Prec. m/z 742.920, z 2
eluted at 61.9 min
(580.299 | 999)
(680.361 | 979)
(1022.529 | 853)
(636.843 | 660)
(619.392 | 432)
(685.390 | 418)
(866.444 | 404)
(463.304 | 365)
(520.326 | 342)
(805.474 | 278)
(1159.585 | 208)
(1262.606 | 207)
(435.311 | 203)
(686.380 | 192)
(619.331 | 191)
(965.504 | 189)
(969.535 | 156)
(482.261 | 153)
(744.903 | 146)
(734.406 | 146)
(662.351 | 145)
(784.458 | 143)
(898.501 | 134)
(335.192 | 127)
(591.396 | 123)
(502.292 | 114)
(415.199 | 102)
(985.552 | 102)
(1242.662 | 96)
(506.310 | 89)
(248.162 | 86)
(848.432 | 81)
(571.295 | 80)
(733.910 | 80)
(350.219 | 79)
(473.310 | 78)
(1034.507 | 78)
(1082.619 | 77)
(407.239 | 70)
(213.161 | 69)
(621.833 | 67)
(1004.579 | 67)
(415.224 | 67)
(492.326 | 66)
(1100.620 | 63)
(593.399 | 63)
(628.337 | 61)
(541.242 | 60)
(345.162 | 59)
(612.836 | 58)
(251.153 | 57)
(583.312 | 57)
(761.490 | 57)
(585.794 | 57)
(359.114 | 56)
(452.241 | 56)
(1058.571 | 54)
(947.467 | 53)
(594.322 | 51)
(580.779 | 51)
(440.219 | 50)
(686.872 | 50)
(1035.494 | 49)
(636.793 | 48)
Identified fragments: none made
Best candidate: unknown
Precursor neutral mass: 1483.825 Da

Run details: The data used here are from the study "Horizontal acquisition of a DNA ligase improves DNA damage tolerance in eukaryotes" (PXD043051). Organism of origin: Adineta vaga. Conditions of this sample: material: whole animal soluble protein extract. Enzyme: trypsin. MS used: timsTOF Pro.